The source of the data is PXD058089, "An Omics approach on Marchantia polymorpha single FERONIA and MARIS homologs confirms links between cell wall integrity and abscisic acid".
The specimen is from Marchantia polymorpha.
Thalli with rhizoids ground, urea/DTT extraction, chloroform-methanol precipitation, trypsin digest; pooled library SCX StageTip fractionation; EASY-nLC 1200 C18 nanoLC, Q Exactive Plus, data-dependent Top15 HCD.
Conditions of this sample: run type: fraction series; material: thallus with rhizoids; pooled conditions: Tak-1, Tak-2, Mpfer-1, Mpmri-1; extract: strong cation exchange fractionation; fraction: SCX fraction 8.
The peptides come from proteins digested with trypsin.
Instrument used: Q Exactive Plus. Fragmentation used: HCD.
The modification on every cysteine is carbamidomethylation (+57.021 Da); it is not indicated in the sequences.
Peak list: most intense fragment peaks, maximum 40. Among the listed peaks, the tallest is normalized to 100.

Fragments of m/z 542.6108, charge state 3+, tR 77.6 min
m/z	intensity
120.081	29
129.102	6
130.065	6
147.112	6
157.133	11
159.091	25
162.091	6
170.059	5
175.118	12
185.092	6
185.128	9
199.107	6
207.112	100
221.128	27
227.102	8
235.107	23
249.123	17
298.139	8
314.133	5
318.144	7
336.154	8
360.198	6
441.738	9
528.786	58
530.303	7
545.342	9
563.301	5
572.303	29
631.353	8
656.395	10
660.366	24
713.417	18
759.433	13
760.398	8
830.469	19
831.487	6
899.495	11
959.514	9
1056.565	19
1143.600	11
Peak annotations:
a2 207.112
y9++ 528.786
y10++ 572.303
imm. F 120.081
internal-FT-CO 221.128
y5 660.366
b2 235.107
y9 1056.565
y7 830.469
internal-FT 249.123
y6 759.433
y1 175.118
y10 1143.600
y4 545.342
y8 959.514
internal-PE 227.102
internal-PEA 298.139
b3 336.154
b3-H2O 318.144
internal-PE-CO 199.107
internal-SP 185.092
y10-H2O++ 563.301
internal-SPE 314.133
Likeliest peptide: SFTFSPEAVDELKR
ID confidence: 0.99
Modifications: none
Precursor error: +0.5 ppm
Share of listed intensity explained: 74%
Backbone bonds with an ion: 10 of 13
Observed mass: 1624.811 Da
Order taken from the database: S1-F2, E11-K13